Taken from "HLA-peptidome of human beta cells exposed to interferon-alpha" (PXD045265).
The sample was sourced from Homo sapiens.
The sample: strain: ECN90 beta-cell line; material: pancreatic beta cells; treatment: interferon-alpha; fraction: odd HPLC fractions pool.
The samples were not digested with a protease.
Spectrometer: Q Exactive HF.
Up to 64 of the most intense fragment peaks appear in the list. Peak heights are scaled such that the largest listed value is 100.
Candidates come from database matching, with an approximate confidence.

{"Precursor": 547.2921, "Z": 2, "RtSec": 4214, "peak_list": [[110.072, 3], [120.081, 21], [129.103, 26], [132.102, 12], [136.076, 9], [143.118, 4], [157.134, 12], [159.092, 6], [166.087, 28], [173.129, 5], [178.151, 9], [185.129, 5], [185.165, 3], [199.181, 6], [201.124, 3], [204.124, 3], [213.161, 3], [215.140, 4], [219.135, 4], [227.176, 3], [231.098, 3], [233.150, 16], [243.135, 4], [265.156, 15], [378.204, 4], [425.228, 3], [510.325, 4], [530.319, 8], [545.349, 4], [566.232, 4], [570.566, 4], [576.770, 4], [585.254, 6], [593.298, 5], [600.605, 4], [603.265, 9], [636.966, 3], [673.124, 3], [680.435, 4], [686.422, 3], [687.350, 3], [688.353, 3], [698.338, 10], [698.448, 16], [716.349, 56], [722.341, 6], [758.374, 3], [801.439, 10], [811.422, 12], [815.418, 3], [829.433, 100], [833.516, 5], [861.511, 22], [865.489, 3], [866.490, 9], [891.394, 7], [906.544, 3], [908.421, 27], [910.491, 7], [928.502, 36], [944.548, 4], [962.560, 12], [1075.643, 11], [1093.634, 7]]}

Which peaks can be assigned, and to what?
166.087: y1 +F; 265.156: y2 +V; 603.265: b5; 716.349: b6 +I; 829.433: b7 +L; 928.502: b8 +V; 585.254: b5-18; 698.338: b6-18; 811.422: b7-18; 910.491: b8-18; 688.353: a6; 801.439: a7; 185.165: int LV-28; 199.181: int IL-28; 213.161: int LV; 215.140: int TI; 227.176: int IL; 120.081: immonium F

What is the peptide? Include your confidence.
KEEDTILVF (98%)

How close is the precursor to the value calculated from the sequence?
The expected m/z is 547.2924, making the error -0.6 ppm.